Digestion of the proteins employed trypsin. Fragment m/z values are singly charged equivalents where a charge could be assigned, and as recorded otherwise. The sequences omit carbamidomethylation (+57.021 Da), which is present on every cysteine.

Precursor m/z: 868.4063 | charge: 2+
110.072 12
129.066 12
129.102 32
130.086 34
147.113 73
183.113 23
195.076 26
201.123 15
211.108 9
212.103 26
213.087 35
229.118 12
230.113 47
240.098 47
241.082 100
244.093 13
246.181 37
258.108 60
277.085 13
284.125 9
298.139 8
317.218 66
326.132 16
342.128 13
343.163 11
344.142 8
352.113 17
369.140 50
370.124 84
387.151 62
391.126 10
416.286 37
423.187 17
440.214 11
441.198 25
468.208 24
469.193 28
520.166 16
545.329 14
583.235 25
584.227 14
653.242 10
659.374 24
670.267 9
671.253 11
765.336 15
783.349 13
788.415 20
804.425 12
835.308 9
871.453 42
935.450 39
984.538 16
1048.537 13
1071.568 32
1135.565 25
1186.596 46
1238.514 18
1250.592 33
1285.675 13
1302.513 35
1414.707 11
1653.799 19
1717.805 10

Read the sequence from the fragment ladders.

Precursor record: m/z 868.4063 | charge 2+ | neutral mass 1734.798 Da.

From the C-terminus, the y series, with water plus one proton (19.018) as its origin:
y1 147.113: +128.095 = K
y2 246.181: +99.068 = V
y3 317.218: +71.037 = A
y4 416.286: +99.068 = V
y5 545.329: +129.043 = E
y6 659.374: +114.045 = N
y7 788.415: +129.041 = E
y8 935.450: +147.035 = M(+15.99)
y9 1048.537: +113.087 = L/I
y10 1135.565: +87.028 = S
y11 1250.592: +115.027 = D
The gap from the last y ion to the whole peptide (MH+) is 485.21, which corresponds to a gap, left open

Series: b; read from: N-terminus; start: a proton (1.007):
b2 258.108: +257.101 = maybe A + W, or C(+57.02) + P, or E + Q; order not shown
b3 387.151: +129.043 = E

From b 387.151, y 1250.592 and the neutral mass: 99.07 = V

Together the steps give [gap 257.101]EVDSLM[+15.9949]ENEVAVK, with each open stretch written as its mass. L stands for leucine or isoleucine, which have the same mass.

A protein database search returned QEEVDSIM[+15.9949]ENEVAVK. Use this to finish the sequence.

257.101 Da is QE, whose residues add up to 257.101.
Calculated mass 1734.798 Da; observed 1734.798 Da.

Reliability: 0.99
Interpreted peaks:
y1-H2O	129.10
y1-NH3	130.09
y1	147.11
int SI-H2O	183.11
int SI	201.12
int EV-H2O	211.11
int EV	229.12
a2	230.11
b2-H2O	240.10
b2-NH3	241.08
int EN	244.09
y2	246.18
b2	258.11
int M[+15.9949]E	277.09
y3	317.22
int EVD-H2O	326.13
int NEV	343.16
int EVD	344.14
b3-H2O	369.14
b3-NH3	370.12
b3	387.15
int M[+15.9949]EN	391.13
y4	416.29
b4-H2O	468.21
b4-NH3	469.19
y5	545.33
b5-H2O	583.24
y6	659.37
b6-H2O	670.27
b6-NH3	671.25
b7-H2O	783.35
y7	788.42
y8-CH4SO	871.45
y8	935.45
y9-CH4SO	984.54
y9	1048.54
y10-CH4SO	1071.57
y10	1135.57
y11-CH4SO	1186.60
y11	1250.59
b11-H2O	1302.51
y13-CH4SO	1414.71